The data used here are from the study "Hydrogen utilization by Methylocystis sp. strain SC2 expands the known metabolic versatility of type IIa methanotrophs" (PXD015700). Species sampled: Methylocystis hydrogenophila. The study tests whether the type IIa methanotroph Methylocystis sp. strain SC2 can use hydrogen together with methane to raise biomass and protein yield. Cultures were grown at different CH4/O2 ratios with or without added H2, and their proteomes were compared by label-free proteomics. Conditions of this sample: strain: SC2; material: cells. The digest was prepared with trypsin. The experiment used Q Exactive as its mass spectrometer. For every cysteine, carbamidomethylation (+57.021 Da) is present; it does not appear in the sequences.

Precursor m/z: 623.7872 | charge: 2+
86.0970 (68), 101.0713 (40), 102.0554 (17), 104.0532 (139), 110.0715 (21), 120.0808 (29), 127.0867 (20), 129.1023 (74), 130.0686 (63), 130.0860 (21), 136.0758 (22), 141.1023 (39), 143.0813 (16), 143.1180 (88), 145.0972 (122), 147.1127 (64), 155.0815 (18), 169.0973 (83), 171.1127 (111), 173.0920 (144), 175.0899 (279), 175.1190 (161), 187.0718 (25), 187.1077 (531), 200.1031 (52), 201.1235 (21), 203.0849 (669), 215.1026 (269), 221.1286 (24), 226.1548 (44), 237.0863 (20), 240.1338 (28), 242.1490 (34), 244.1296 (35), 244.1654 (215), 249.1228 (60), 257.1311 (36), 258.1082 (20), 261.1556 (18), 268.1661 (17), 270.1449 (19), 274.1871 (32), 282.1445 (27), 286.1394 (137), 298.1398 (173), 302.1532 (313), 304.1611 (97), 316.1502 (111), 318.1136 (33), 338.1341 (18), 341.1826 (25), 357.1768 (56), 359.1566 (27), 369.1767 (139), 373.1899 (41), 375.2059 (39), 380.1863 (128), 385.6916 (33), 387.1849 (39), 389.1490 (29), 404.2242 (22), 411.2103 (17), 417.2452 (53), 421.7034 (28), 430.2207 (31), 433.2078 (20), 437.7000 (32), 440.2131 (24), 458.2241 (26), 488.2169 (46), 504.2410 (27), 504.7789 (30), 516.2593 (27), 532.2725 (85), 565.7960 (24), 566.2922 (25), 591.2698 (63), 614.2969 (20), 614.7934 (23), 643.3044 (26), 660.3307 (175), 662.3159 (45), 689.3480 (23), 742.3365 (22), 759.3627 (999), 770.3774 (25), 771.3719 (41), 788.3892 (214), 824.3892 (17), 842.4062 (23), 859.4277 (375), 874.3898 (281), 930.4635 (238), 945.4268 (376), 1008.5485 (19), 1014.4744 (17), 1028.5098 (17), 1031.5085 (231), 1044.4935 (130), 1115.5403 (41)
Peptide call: MAVADPASAEER
ID confidence: 0.99
Modified residues: none; Monoisotopic mass: 1245.5660 Da; Intensity explained: 49%; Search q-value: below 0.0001; Measured neutral mass: 1245.560 Da; Order not shown by the fragments: none
Peak identities:
y7: 759.3627
b2: 203.0849
y9: 945.4268
b3: 302.1532
y8: 874.3898
a2: 175.0899
y1: 175.1190
imm M: 104.0532
internal VAD: 286.1394
y10: 1044.4935
y7^2: 380.1863
internal AV: 171.1127
y2: 304.1611
internal AV-CO: 143.1180
internal PA: 169.0973
y5: 591.2698
internal AVAD: 357.1768
b5: 488.2169
y6: 662.3159
b4: 373.1899
y11: 1115.5403
internal PA-CO: 141.1023
internal AVA: 242.1490
y8^2: 437.7000
internal ASAE: 359.1566
y4: 504.2410
internal AD: 187.0718
y7-NH3: 742.3365
y3: 433.2078
imm E: 102.0554